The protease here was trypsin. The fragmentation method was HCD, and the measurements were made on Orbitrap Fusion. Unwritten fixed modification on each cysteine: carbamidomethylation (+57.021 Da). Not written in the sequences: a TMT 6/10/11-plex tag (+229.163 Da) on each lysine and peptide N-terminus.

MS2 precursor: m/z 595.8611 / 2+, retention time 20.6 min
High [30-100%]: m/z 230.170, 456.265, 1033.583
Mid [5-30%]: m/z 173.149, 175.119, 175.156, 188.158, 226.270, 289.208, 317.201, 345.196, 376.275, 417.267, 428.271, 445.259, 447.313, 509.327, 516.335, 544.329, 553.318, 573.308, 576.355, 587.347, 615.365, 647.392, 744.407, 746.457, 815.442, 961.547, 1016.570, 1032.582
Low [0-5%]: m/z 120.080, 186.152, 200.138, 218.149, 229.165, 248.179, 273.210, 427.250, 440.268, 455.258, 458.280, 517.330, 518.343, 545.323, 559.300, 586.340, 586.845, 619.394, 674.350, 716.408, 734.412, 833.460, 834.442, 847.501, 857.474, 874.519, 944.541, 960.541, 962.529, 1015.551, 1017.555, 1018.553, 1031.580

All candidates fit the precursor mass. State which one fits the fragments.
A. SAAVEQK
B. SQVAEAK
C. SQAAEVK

Option B. The b and y ion matches total 4 for A, 12 for B and 7 for C.

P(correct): 0.99
Annotated peaks: 230.170: cleaved tag, 289.208: a(1), 317.201: b(1), 376.275: y(1), 417.267: a(2), 427.250: b(2)-H2O, 445.259: b(2), 447.313: y(2), 516.335: a(3), 544.329: b(3), 576.355: y(3), 587.347: parent-NH3++, 615.365: b(4), 647.392: y(4), 716.408: a(5), 744.407: b(5), 746.457: y(5), 815.442: b(6), 874.519: y(6)